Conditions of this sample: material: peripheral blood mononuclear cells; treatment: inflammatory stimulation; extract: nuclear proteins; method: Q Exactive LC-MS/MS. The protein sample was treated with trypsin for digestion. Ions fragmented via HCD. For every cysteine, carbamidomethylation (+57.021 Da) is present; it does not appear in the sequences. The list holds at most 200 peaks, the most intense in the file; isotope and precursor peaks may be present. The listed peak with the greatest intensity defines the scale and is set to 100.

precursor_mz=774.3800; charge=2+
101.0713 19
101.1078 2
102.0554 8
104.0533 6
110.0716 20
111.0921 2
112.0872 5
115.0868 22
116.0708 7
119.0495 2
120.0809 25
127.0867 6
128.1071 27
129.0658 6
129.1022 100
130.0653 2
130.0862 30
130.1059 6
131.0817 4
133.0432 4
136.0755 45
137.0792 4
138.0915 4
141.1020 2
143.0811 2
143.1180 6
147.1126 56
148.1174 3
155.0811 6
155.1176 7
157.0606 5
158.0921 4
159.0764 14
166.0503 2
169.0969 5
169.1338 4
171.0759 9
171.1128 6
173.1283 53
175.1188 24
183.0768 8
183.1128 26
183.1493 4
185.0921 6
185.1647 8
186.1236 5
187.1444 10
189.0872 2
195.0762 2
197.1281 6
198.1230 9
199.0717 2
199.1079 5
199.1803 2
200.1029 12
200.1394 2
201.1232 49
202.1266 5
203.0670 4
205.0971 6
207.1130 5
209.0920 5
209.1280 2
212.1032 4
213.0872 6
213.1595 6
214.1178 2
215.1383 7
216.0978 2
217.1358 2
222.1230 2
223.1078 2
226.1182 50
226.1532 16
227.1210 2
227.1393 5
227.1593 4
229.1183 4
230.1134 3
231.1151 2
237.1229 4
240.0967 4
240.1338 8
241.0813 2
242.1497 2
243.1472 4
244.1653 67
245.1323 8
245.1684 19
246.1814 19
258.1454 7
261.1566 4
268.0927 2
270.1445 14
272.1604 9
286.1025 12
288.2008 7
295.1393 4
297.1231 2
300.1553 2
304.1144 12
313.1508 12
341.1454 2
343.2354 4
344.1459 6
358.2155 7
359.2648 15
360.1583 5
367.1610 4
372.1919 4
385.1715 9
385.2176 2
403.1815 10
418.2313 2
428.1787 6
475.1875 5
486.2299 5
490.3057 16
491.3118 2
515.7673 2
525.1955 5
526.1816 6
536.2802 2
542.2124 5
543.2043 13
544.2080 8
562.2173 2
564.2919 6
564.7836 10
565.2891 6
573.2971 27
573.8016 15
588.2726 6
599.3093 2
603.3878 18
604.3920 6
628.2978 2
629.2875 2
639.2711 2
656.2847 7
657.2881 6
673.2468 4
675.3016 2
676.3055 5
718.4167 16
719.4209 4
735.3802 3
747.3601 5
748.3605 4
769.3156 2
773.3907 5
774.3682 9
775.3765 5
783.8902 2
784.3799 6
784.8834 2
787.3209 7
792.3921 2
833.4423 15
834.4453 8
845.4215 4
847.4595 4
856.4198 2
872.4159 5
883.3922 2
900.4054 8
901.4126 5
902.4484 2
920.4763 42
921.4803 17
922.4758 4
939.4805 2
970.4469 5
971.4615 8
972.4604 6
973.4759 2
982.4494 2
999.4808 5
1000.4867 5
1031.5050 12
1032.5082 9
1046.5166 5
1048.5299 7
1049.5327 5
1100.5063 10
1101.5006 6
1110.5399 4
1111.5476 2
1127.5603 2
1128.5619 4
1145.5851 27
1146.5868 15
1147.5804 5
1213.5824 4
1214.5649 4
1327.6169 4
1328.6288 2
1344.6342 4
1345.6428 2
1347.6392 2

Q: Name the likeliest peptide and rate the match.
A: VTSDPQSN[Deamidated]DIMLVK
Probability correct: 0.90

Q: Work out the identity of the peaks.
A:
- 101.0713: immonium Q
- 101.1078: immonium K
- 104.0533: immonium M
- 129.1022: y1-H2O
- 130.0862: y1-NH3
- 130.1059: y1-H2O 13C
- 147.1126: y1
- 148.1174: y1 13C
- 173.1283: a2
- 183.1128: b2-H2O
- 201.1232: b2
- 202.1266: b2 13C
- 246.1814: y2
- 270.1445: b3-H2O
- 286.1025: internal TSD-H2O
- 295.1393: internal PQS-H2O
- 304.1144: internal TSD
- 313.1508: internal PQS
- 341.1454: internal DPQ
- 344.1459: internal N[Deamidated]DI
- 358.2155: internal IML
- 359.2648: y3
- 360.1583: internal DIM
- 385.1715: b4-H2O
- 403.1815: b4
- 428.1787: internal SDPQ
- 475.1875: internal N[Deamidated]DIM
- 490.3057: y4
- 491.3118: y4 13C
- 515.7673: y9-H2O++
- 543.2043: internal PQSN[Deamidated]D
- 544.2080: internal PQSN[Deamidated]D 13C
- 564.2919: y10-H2O++
- 564.7836: y10-NH3++
- 565.2891: y10-NH3++ 13C
- 573.2971: y10++
- 573.8016: y10++ 13C
- 603.3878: y5
- 604.3920: y5 13C
- 628.2978: b6
- 656.2847: internal PQSN[Deamidated]DI
- 718.4167: y6
- 719.4209: y6 13C
- 833.4423: y7
- 834.4453: y7 13C
- 920.4763: y8
- 921.4803: y8 13C
- 922.4758: y8 13C2
- 1031.5050: y9-NH3
- 1032.5082: y9-NH3 13C
- 1048.5299: y9
- 1049.5327: y9 13C
- 1128.5619: y10-NH3
- 1145.5851: y10
- 1146.5868: y10 13C
- 1147.5804: y10 13C2
- 1347.6392: y12

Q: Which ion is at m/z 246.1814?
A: You are looking at y2 at m/z 246.1814, which corresponds to the last 2 residues (VK), charge 1+.

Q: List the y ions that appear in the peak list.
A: y1, y2, y3, y4, y5, y6, y7, y8, y9, y10 and y12.